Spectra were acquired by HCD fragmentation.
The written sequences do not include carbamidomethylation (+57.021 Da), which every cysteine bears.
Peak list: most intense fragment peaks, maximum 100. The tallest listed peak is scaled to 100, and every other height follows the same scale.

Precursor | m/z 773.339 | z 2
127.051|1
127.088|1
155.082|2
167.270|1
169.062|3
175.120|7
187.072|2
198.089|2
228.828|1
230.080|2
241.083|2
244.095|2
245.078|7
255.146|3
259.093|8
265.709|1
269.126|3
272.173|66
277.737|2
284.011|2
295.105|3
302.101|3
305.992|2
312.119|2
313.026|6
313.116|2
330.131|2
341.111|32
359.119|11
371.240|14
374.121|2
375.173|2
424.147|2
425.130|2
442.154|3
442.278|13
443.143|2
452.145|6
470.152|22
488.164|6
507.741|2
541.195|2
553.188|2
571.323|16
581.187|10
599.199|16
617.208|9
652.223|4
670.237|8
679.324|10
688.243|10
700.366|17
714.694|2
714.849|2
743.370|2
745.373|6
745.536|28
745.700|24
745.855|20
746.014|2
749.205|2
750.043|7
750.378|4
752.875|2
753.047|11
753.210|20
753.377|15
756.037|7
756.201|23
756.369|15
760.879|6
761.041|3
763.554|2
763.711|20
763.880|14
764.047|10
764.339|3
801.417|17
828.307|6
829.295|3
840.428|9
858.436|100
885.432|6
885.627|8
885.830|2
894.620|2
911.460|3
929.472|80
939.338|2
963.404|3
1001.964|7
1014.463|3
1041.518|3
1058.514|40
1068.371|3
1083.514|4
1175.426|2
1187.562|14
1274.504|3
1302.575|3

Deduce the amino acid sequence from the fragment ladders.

Precursor at m/z 773.339 and 2+, hence neutral mass 1544.663 Da.

Start at 19.018 (water plus a proton) and follow the y series from the C-terminus:
y1 175.120: +156.102 = R
y2 272.173: +97.053 = P
y3 371.240: +99.067 = V
y4 442.278: +71.038 = A
y5 571.323: +129.045 = E
y6 700.366: +129.043 = E
y7 801.417: +101.051 = T
y8 858.436: +57.019 = G
y9 929.472: +71.036 = A
y10 1058.514: +129.042 = E
y11 1187.562: +129.048 = E
y12 1302.575: +115.013 = D
The last y ion falls 243.10 short of MH+, which corresponds to perhaps D + Q, or E + N, or G + W (order unknown)

b series, read from the N-terminus, beginning at a proton (1.007):
b 187.072: +186.065 = perhaps W, or A + D, or E + G (order unknown)
b 244.095: +57.023 = G
b 359.119: +115.024 = D
b 488.164: +129.045 = E
b 617.208: +129.044 = E
b 688.243: +71.035 = A
b 1175.426: +487.183 = residues not identified by this step
b 1274.504: +99.078 = V
Last b ion to MH+ minus water: 253.16 = perhaps P + R (order unknown)

Partial sequence: [gap 186.065]GDEEAGTEEAVPR.

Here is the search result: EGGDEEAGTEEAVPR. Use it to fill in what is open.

- EG: calculated 186.064, observed 186.065
Peptide mass: 1544.659 Da (calculated).

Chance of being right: 99%
Peak labels: 175.120 = y1, 272.173 = y2, 371.240 = y3, 442.278 = y4, 571.323 = y5, 700.366 = y6, 801.417 = y7, 858.436 = y8, 929.472 = y9, 1058.514 = y10, 1187.562 = y11, 1302.575 = y12, 187.072 = b2, 244.095 = b3, 359.119 = b4, 488.164 = b5, 617.208 = b6, 688.243 = b7, 1175.426 = b12, 1274.504 = b13, 255.146 = y2-17, 840.428 = y8-18, 911.460 = y9-18, 169.062 = b2-18, 341.111 = b4-18, 470.152 = b5-18, 599.199 = b6-18, 670.237 = b7-18, 828.307 = b9-18, 764.339 = p-18^2, 230.080 = GGD internal, 241.083 = EE-18 internal, 245.078 = DE internal, 259.093 = EE internal, 302.101 = GDE internal, 312.119 = EEA-18 internal, 330.131 = EEA internal, 374.121 = DEE internal